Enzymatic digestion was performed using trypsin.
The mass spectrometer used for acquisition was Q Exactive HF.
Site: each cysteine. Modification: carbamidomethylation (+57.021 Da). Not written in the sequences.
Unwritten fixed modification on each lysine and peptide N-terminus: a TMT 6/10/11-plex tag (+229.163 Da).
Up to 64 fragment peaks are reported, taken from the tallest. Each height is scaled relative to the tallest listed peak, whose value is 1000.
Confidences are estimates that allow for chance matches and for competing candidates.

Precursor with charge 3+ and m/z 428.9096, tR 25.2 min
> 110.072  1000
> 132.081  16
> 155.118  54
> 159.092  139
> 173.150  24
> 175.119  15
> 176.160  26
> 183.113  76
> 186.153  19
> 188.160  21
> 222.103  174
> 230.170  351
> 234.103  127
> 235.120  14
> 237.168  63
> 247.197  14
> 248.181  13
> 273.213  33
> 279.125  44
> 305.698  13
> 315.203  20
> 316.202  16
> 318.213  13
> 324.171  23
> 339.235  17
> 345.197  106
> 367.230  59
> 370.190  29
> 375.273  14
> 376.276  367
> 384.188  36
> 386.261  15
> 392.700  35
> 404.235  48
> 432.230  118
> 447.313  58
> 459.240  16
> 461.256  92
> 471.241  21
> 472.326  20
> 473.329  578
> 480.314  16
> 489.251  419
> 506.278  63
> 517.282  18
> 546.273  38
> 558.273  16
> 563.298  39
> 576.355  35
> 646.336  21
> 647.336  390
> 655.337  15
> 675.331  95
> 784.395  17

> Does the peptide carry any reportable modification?
No reportable modification.

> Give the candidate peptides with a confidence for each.
1. DSGWHPK 99%

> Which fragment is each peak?
110.072: imm H, 159.092: imm W, 230.170: tag ion, 235.120: internal HP, 237.168: y2(2+), 305.698: y3(2+), 345.197: b1, 376.276: y1, 404.235: a2, 432.230: b2, 461.256: a3, 471.241: b3-H2O, 473.329: y2, 489.251: b3, 647.336: a4, 675.331: b4

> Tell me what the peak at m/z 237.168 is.
That's y2(2+) at m/z 237.168, in other words the last 2 residues (PK), charge 2+.

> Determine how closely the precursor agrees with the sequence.
The expected m/z is 428.9082, making the error +3.2 ppm.

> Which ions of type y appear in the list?
y1, y2 and y3.